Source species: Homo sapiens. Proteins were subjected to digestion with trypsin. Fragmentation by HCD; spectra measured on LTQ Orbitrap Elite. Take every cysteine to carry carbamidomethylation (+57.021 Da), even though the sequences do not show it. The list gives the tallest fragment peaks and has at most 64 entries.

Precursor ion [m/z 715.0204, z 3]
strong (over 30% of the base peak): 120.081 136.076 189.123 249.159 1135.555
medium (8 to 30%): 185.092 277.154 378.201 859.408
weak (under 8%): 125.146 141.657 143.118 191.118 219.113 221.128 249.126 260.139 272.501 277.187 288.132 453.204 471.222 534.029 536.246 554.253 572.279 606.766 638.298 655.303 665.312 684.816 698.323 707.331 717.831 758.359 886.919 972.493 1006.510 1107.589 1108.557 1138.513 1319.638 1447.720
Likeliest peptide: YLTWASRQEPSQGTTTFAV
Confidence: 90%
Elemental formula: C96H143N25O31
Calculated mass: 2142.0382 Da
Error: +0.6 ppm
Matched intensity: 71%
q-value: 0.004
From protein: Immunoglobulin heavy constant alpha 1 (IGHA1, P01876)
Position in protein: 276-294
Species: Homo sapiens
Peaks accounted for: 189.123 (y2 +AV), 277.154 (b2 +YL), 378.201 (b3 +T), 1006.510 (b8), 1135.555 (b9 +E), 1319.638 (b11 +PS), 249.159 (a2), 185.092 (int. PS), 191.118 (int. FA-CO), 219.113 (int. FA), 221.128 (int. TF-CO), 249.126 (int. TF), 260.139 (int. TW-CO), 288.132 (int. TW), 471.222 (int. PSQGT), 120.081 (immonium F), 136.076 (immonium Y)